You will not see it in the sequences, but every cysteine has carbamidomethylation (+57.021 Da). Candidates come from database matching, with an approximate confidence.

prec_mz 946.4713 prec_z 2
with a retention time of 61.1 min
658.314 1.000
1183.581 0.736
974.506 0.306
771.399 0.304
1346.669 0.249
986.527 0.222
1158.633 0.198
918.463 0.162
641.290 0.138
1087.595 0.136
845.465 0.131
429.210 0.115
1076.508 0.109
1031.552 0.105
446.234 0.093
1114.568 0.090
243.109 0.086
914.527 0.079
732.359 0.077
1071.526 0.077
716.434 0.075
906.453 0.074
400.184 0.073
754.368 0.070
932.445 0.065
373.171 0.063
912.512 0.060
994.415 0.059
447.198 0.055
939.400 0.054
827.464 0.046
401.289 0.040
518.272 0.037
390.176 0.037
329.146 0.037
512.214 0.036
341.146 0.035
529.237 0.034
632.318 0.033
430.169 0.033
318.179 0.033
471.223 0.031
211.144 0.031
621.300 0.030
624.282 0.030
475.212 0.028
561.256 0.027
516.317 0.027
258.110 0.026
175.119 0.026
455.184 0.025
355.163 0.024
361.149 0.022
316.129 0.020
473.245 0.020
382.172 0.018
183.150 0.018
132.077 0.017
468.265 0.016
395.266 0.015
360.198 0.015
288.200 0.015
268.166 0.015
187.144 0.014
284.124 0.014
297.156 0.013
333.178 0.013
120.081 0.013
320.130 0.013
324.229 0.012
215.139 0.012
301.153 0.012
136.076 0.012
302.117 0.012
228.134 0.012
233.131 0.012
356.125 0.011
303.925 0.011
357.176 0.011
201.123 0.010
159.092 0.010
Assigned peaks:
318.18	y3
446.23	y4
561.26	y5
658.31	y6
771.40	y7
918.46	y8
1031.55	y9
1346.67	y11
243.11	b2
390.18	b3
447.20	b4
301.15	y3-NH3
429.21	y4-NH3
641.29	y6-NH3
754.37	y7-NH3
430.17	b4-NH3
529.24	b5-NH3
183.15	int LP-CO
211.14	int LP
316.13	int WE
341.15	int PDQ
120.08	imm(F)
159.09	imm(W)
Candidate: NQFGVWELFLPDQNGK
Confidence in the match: 0.99
Other candidates: n/a
Mods: none
Formula: C88H126N22O25
Calculated mass: 1890.9264 Da
Error: +0.8 ppm
Intensity explained: 43%
Cleavages seen: 11 of 15
Protein: 1,4-alpha-glucan branching enzyme (PPAR00522_LOCUS14959, A0A7S0YKA0)
Location: 276-291
Observed mass: 1890.928 Da

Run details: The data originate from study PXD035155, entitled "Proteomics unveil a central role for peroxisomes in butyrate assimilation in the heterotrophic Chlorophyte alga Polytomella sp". The analysed material came from Polytomella sp. SAG 198.80. Experimental condition: strain: SAG 198.80; material: cells; medium: HAP medium with acetate (1 gC/L); time: exponential growth phase. Digestion protease: trypsin. The peptides were measured on Q Exactive HF.